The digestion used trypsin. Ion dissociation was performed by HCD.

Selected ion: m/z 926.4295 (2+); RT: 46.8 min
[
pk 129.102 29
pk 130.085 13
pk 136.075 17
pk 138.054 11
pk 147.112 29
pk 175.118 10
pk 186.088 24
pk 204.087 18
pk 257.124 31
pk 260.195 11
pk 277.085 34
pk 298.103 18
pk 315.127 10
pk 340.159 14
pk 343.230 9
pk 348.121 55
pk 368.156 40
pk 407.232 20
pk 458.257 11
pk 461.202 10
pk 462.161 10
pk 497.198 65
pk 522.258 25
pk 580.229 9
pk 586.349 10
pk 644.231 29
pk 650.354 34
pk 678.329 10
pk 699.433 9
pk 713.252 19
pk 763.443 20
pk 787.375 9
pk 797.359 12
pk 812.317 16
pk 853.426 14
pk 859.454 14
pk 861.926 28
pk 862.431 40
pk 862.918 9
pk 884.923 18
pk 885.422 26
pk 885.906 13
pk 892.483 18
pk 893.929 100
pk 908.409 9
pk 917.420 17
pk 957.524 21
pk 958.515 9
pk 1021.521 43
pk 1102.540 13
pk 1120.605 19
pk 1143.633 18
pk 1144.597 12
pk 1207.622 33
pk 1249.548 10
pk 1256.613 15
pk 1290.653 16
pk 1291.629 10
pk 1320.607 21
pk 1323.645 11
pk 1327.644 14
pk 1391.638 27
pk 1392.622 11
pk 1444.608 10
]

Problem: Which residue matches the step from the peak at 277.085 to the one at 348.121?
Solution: It works out to 71.036, which fits alanine (A) (residue mass 71.037).

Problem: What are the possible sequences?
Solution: M(ox)EAIAAM(ox)NEGNLDEALK (high, 99%)

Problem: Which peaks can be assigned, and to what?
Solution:
y1-H2O+	129.102
y1-NH3+	130.085
y1+	147.112
y2+	260.195
b2+	277.085
b3+	348.121
b4+	461.202
y8+	859.454
precursor-H2O++	917.420
y10+	1102.540
y11+	1249.548
y12-CH4SO+	1256.613
y12+	1320.607
y13-CH4SO+	1327.644
y13+	1391.638